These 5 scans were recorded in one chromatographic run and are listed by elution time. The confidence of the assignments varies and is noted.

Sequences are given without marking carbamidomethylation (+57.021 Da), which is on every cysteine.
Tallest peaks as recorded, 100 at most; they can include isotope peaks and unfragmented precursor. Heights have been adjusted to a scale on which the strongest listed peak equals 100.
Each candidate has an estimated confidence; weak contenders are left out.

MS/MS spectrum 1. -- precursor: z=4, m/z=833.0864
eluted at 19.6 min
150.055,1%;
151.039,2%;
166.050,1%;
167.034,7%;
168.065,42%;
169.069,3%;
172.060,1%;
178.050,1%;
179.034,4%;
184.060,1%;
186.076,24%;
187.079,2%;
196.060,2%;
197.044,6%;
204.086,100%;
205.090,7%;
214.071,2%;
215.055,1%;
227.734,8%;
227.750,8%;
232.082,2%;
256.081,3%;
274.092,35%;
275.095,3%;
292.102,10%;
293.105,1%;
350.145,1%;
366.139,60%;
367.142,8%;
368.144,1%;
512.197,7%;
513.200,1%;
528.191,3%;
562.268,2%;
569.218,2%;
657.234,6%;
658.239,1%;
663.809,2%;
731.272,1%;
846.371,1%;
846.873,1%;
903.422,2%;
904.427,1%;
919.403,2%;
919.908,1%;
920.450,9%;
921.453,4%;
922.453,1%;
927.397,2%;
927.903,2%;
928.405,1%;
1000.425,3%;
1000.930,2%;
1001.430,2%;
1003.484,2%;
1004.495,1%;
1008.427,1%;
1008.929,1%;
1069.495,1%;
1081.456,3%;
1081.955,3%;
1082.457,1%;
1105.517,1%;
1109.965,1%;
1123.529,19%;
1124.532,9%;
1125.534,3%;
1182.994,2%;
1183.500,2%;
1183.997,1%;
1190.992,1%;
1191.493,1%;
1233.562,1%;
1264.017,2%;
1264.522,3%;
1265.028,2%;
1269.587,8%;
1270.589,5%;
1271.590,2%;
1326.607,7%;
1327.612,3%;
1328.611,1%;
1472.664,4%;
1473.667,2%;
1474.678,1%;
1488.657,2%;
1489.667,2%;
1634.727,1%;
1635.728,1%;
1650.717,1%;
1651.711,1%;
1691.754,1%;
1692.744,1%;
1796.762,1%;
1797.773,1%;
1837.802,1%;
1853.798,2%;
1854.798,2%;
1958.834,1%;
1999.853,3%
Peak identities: no ion series assigned
Proposed peptides: none found
Precursor neutral mass: 3328.316 Da

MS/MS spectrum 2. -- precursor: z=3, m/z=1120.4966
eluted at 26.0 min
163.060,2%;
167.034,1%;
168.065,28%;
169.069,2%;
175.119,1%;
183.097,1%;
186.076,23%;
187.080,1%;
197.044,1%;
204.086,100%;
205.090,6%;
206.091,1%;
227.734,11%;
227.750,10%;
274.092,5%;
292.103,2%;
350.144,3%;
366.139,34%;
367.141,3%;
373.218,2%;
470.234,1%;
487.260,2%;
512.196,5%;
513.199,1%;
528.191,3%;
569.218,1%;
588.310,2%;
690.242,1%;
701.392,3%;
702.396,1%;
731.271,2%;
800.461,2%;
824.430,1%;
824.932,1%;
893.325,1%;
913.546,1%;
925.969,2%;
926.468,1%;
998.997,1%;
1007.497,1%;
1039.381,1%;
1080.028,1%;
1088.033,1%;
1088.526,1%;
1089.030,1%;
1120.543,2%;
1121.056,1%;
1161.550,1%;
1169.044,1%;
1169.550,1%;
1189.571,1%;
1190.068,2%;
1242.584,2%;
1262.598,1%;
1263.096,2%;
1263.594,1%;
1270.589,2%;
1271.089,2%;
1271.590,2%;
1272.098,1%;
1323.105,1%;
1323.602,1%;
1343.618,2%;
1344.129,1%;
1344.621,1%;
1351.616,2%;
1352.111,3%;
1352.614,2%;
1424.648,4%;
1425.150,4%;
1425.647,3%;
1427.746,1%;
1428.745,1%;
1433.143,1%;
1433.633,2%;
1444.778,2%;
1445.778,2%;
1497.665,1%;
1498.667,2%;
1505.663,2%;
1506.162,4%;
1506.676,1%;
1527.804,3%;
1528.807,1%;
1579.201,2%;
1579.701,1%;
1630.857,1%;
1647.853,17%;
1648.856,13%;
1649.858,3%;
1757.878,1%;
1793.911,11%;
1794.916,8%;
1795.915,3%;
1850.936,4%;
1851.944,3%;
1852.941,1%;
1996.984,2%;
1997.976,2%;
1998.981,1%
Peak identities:
- ox HexNAc, 204.086
- ox HexHexNAc, 366.139
- ox HexNAc-2H2O, 168.065
- ox HexNAc-H2O, 186.076
- Y1, 1647.853
- Y1 13C, 1648.856
- Y1+Fuc, 1793.911
- Y1+Fuc 13C, 1794.916
- ox HexNAc 13C, 205.090
- ox HexHexNAcFuc, 512.196
- Y2, 1850.936
- Y1+Fuc 13C2, 1795.915
- ox HexHexNAc 13C, 367.141
- Y2 13C, 1851.944
- ox Hex2HexNAc, 528.191
- Y1 13C2, 1649.858
- y6, 701.392
- Y2+Fuc 13C, 1997.976
- Y2+Fuc, 1996.984
- y5, 588.310
- y3, 373.218
- Y0, 1444.778
- Y0 13C, 1445.778
- Y2^2+, 925.969
- ox HexNAc-2H2O 13C, 169.069
- y4, 487.260
- y7, 800.461
- ox HexNAc-H2O 13C, 187.080
- Y1^2+, 824.430
- Y2^2+ 13C, 926.468
- Y2 13C2, 1852.941
- Y1^2+ 13C, 824.932
- y6 13C, 702.396
- Y5^2+, 1169.044
- Y2+Fuc 13C2, 1998.981
- ox HexHexNAcFuc 13C, 513.199
- Y5^2+ 13C, 1169.550
- ox HexNAc 13C2, 206.091
Proposed peptides:
  ANSTGTLVITNPTR with an N-glycan of about 1915 Da, composition not settled, 0.90
Precursor neutral mass: 3358.468 Da

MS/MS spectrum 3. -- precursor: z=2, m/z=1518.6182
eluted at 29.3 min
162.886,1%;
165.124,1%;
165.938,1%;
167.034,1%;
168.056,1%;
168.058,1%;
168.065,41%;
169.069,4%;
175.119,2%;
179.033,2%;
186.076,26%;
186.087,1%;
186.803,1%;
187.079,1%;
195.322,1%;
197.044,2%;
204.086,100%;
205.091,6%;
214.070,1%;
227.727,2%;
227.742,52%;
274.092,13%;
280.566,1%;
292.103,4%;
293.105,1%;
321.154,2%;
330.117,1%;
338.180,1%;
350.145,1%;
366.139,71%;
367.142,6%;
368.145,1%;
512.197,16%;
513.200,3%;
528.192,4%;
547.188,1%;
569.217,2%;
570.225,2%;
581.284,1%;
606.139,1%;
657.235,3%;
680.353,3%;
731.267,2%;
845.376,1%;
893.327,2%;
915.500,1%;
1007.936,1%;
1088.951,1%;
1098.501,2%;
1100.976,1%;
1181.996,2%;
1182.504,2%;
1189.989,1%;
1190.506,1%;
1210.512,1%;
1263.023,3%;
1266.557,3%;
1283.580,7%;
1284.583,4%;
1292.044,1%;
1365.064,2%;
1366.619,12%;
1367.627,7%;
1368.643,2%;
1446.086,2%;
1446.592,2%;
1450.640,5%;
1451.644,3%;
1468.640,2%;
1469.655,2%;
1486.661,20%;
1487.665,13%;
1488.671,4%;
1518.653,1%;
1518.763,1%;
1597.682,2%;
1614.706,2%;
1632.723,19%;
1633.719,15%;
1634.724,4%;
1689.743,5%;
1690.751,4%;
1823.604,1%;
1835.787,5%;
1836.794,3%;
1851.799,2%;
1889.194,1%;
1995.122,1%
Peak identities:
- ox HexNAc, 204.086
- ox HexHexNAc, 366.139
- ox HexNAc-2H2O, 168.065
- ox HexNAc-H2O, 186.076
- Y1, 1486.661
- Y1+Fuc, 1632.723
- ox HexHexNAcFuc, 512.197
- Y1+Fuc 13C, 1633.719
- Y1 13C, 1487.665
- Y0, 1283.580
- ox HexHexNAc 13C, 367.142
- ox HexNAc 13C, 205.091
- Y2+Fuc, 1835.787
- Y2, 1689.743
- ox Hex2HexNAc, 528.192
- Y0 13C, 1284.583
- Y1+Fuc 13C2, 1634.724
- Y2 13C, 1690.751
- Y1 13C2, 1488.671
- ox HexNAc-2H2O 13C, 169.069
- Y2+Fuc 13C, 1836.794
- ox HexHexNAcFuc 13C, 513.200
- y5, 680.353
- y1, 175.119
- Y3, 1851.799
- y9, 1098.501
- y2-NH3, 321.154
- ox HexNAc-H2O 13C, 187.079
- b2, 186.087
- y4, 581.284
- y2, 338.180
- Y2^2+, 845.376
- ox HexHexNAc 13C2, 368.145
Proposed peptides:
  NATGMEVGWYR plus an N-glycan near 1753 Da; its composition is open, 0.90
Precursor neutral mass: 3035.222 Da

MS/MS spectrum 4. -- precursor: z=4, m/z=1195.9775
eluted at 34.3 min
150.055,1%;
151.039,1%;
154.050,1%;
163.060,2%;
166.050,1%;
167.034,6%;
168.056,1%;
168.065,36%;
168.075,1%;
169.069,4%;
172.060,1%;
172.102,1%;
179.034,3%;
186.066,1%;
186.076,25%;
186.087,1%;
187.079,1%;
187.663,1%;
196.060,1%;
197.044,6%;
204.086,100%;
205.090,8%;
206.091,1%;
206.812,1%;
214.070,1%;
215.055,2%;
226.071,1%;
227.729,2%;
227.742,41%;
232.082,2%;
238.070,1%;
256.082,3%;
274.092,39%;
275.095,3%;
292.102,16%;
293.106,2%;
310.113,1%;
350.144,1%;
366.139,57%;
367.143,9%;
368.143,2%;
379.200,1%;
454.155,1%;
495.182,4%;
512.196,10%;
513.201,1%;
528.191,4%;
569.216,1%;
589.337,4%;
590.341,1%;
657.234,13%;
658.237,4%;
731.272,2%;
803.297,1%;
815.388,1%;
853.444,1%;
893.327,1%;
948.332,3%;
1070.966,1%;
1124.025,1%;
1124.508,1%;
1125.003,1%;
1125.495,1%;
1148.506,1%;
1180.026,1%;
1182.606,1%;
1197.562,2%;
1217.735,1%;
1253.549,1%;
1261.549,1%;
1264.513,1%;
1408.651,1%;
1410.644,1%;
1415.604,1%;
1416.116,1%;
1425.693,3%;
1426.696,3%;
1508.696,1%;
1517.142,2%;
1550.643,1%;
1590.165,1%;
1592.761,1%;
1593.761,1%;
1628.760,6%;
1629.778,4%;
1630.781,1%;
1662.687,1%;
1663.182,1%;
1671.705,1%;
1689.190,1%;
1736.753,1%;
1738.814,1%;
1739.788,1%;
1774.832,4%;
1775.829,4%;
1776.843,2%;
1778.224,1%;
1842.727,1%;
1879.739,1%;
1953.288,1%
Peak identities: no ion series assigned
Proposed peptides: not identified
Precursor neutral mass: 4779.881 Da

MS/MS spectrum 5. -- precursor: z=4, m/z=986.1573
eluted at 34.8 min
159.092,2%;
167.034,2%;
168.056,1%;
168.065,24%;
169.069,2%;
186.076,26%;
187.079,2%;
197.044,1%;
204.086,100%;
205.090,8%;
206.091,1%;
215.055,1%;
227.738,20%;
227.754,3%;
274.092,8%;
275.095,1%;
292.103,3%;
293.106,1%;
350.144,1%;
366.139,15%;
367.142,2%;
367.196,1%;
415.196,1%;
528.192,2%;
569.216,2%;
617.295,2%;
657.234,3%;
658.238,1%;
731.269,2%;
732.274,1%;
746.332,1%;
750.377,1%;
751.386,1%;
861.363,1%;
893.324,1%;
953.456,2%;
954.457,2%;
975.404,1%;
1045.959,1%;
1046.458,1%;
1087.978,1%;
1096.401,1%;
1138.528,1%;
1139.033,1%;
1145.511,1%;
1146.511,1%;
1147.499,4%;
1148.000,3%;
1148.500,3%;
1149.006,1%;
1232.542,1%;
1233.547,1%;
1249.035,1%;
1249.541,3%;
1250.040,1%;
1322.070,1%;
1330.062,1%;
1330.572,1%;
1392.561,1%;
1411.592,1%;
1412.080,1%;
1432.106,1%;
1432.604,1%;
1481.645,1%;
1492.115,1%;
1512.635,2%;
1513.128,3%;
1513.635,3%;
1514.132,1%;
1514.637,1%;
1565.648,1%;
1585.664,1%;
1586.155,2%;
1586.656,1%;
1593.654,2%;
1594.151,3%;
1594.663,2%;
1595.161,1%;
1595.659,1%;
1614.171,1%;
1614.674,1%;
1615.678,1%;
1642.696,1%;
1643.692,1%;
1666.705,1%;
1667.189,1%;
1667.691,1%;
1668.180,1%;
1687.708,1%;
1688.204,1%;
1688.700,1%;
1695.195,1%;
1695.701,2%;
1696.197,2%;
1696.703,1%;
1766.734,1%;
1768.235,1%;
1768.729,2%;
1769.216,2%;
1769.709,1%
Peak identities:
- ox HexNAc, 204.086
- ox HexNAc-H2O, 186.076
- ox HexNAc-2H2O, 168.065
- ox HexHexNAc, 366.139
- ox HexNAc 13C, 205.090
- Y1^2+, 1147.499
- Y1^2+ 13C, 1148.000
- Y1^2+ 13C2, 1148.500
- Y2^2+ 13C, 1249.541
- immonium W, 159.092
- ox HexNAc-2H2O 13C, 169.069
- ox HexHexNAc 13C, 367.142
- ox Hex2HexNAc, 528.192
- y5, 617.295
- ox HexNAc-H2O 13C, 187.079
- Y2^2+, 1249.035
- y8, 975.404
- Y0^2+, 1045.959
- Y0^2+ 13C, 1046.458
- y10, 1145.511
- Y2^2+ 13C2, 1250.040
- Y1^2+ 13C3, 1149.006
- b3, 415.196
- ox HexNAc 13C2, 206.091
- y10 13C, 1146.511
Proposed peptides:
  LDWLGNCSGLNDESYGYK, glycosylated (about 1851 Da of glycan, composition uncertain), 0.90
Precursor neutral mass: 3940.600 Da

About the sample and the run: Protease for the digest: trypsin. Fragment ions were generated by HCD.